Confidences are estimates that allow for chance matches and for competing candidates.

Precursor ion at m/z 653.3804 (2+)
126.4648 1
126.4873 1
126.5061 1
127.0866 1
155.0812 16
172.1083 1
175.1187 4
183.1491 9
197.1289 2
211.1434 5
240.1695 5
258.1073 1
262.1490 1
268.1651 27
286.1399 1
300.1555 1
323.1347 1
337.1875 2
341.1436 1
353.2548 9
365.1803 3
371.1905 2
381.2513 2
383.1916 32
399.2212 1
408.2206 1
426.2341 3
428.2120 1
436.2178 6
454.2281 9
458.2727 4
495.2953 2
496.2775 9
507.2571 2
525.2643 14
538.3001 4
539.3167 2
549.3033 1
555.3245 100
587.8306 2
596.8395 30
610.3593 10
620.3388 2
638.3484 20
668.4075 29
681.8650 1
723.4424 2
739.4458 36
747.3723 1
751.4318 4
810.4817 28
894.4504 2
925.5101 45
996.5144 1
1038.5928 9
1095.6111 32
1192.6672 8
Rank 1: IPGLDAALPPVSR
How sure: very high, 99%
Lower-ranked matches: none close
Formula: C59H100N16O17
Precursor mass error: +0.8 ppm
Matched intensity: 94%
Bonds covered: 11 of 12
Measured neutral mass: 1304.746 Da
Annotated peaks:
126.4648 1 n/a
126.4873 1 n/a
126.5061 1 n/a
127.0866 1 int(PG-CO)
155.0812 16 int(PG)
172.1083 1 n/a
175.1187 4 y1
183.1491 9 a2
197.1289 2 int(PV)
211.1434 5 b2
240.1695 5 a3
258.1073 1 int(DAA)
262.1490 1 y2
268.1651 27 b3
286.1399 1 int(GLD)
300.1555 1 int(LDA)
323.1347 1 n/a
337.1875 2 n/a
341.1436 1 n/a
353.2548 9 a4
365.1803 3 n/a
371.1905 2 int(LDAA)
381.2513 2 b4
383.1916 32 int(PGLD)
399.2212 1 n/a
408.2206 1 n/a
426.2341 3 n/a
428.2120 1 n/a
436.2178 6 n/a
454.2281 9 int(PGLDA)
458.2727 4 y4
495.2953 2 n/a
496.2775 9 b5
507.2571 2 n/a
525.2643 14 int(PGLDAA)
538.3001 4 y5-NH3
539.3167 2 n/a
549.3033 1 b6-H2O
555.3245 100 y5
587.8306 2 y12-H2O++
596.8395 30 y12++
610.3593 10 a7
620.3388 2 b7-H2O
638.3484 20 b7
668.4075 29 y6
681.8650 1 n/a
723.4424 2 a8
739.4458 36 y7
747.3723 1 n/a
751.4318 4 b8
810.4817 28 y8
894.4504 2 n/a
925.5101 45 y9
996.5144 1 n/a
1038.5928 9 y10
1095.6111 32 y11
1192.6672 8 y12

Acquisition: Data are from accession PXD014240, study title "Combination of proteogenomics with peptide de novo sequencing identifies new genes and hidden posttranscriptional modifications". Origin (species): Sordaria macrospora. Recorded for this sample: strain: R19027 (wild type); genotype: wild type; genome: PRJNA391581; material: mycelium; time: 7 days; medium: BMM liquid medium; method: trypsin digestion, pH 8. Proteins were subjected to digestion with trypsin.